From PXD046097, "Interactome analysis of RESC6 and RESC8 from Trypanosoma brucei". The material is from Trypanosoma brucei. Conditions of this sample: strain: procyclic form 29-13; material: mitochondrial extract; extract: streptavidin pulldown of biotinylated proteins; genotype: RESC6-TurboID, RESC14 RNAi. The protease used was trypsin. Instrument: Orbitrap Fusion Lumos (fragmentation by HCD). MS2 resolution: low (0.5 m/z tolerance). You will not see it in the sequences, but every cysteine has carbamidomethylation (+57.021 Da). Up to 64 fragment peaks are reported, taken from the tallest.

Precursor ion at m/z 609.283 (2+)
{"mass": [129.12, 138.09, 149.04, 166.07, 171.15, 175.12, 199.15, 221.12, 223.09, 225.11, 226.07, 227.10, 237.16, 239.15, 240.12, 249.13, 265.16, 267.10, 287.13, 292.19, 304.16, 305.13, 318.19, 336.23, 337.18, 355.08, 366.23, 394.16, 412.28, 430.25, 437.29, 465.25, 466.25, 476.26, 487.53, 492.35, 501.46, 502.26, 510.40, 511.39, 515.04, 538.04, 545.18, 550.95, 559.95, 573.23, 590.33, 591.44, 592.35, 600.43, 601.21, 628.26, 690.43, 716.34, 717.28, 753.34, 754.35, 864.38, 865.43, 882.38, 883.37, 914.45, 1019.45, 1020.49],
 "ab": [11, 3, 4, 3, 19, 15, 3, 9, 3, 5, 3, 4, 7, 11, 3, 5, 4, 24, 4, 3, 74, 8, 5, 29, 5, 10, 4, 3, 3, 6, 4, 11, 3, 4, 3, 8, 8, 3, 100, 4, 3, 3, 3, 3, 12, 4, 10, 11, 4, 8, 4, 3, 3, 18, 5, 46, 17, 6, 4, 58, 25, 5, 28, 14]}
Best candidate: VVHEYNGDER [high, 99%]
Calculated monoisotopic mass: 1216.5473 Da
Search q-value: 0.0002
Source protein: Cytochrome C oxidase subunit IV (PMID:12467979) (trCOIV, Q4GYG7)
Location: 310-319
Residues whose order the peaks leave open: G7-D8
Peak labels:
y(1) 175.12
y(2) 304.16
y(4) 476.26
y(5) 590.33
y(6) 753.34
y(7) 882.38
y(8) 1019.45
y(8)^2 510.40
y(9)^2 559.95
b(2) 199.15
b(3) 336.23
b(4) 465.25
b(5) 628.26
b(8) 914.45
y(5)-NH3 573.23
y(7)-H2O 864.38
b(3)-H2O 318.19
a(2) 171.15
a(4) 437.29
b(4) 13C 466.25
y(6) 13C 754.35
y(7) 13C 883.37
y(8) 13C 1020.49